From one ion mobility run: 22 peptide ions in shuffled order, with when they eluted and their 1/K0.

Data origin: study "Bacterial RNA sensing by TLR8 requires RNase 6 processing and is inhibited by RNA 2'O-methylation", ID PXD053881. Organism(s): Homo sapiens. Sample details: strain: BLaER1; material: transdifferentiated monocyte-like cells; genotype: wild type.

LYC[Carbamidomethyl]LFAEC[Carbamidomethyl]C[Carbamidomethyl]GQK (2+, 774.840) RT 55.9 min; 1/K0 = 0.987
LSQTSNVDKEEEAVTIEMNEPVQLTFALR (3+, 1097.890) RT 84.4 min; 1/K0 = 1.059
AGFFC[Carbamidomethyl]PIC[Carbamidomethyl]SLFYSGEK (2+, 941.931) RT 87.8 min; 1/K0 = 1.097
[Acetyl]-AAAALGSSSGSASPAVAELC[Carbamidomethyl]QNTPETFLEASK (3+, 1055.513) RT 86.5 min; 1/K0 = 1.132
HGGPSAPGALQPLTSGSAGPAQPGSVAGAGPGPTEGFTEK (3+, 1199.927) RT 63.5 min; 1/K0 = 1.113
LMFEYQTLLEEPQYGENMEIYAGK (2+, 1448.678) RT 87.3 min; 1/K0 = 1.423
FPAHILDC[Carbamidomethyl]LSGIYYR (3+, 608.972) RT 79.8 min; 1/K0 = 0.835
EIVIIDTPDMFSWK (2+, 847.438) RT 87.5 min; 1/K0 = 1.073
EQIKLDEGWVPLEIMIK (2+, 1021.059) RT 87.1 min; 1/K0 = 1.189
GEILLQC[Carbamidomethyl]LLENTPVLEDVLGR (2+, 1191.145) RT 92.1 min; 1/K0 = 1.258
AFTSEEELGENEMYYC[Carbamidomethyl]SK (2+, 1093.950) RT 57.2 min; 1/K0 = 1.177
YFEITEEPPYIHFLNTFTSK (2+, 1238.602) RT 88.4 min; 1/K0 = 1.304
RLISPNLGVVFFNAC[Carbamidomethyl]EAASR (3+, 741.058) RT 79.7 min; 1/K0 = 0.888
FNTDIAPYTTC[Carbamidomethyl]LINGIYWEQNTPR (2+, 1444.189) RT 88.2 min; 1/K0 = 1.380
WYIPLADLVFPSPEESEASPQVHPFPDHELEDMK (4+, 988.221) RT 90.4 min; 1/K0 = 0.947
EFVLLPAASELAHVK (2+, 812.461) RT 77.0 min; 1/K0 = 1.171
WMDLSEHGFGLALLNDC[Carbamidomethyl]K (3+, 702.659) RT 84.5 min; 1/K0 = 0.886
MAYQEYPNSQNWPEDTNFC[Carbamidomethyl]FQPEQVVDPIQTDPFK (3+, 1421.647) RT 88.4 min; 1/K0 = 1.136
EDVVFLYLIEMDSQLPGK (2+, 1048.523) RT 94.2 min; 1/K0 = 1.206
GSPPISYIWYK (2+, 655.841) RT 69.4 min; 1/K0 = 0.888
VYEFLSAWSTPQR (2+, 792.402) RT 76.2 min; 1/K0 = 1.041
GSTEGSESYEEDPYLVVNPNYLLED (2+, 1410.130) RT 89.1 min; 1/K0 = 1.383